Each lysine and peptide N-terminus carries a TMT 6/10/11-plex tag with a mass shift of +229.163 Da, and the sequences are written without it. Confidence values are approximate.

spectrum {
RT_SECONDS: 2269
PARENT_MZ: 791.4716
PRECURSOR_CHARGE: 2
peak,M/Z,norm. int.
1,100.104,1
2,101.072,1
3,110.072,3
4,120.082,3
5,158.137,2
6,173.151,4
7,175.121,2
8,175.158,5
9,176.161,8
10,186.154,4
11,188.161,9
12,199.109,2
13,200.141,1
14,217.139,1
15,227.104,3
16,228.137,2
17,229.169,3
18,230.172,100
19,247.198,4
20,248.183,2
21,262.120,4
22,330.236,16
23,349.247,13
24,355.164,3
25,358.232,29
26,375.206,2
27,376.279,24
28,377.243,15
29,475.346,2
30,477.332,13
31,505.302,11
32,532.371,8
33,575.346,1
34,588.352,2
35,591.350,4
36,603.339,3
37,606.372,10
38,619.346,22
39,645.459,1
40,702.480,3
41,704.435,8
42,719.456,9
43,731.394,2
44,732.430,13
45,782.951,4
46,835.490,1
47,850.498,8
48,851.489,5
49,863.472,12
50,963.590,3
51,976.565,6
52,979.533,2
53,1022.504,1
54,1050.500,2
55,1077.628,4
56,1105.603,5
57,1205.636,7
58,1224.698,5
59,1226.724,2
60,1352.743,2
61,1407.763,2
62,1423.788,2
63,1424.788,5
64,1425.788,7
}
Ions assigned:
101.072  imm Q
120.082  imm F
200.141  NL-CO internal
228.137  NL internal
230.172  tag ion
262.120  FN internal
330.236  a1+
358.232  b1+
375.206  FNL internal
376.279  y1+
477.332  y2+
505.302  b2+
591.350  a3+
606.372  y3+
619.346  b3+
704.435  a4+
719.456  y4+
732.430  b4+
782.951  parent-NH3++
850.498  y5+
863.472  b5+
963.590  y6+
976.565  b6+
1077.628  y7+
1105.603  b7+
1224.698  y8+
Proposed peptide: QFNLMLETK, 99%
Theoretical neutral mass: 1580.9002 Da
Error: +18.0 ppm
Matched intensity: 69%
Bond coverage: 8 of 8
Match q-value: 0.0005
Order taken from the database: none

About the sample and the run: Peptides were produced with trypsin as the protease. The data were collected using HCD fragmentation.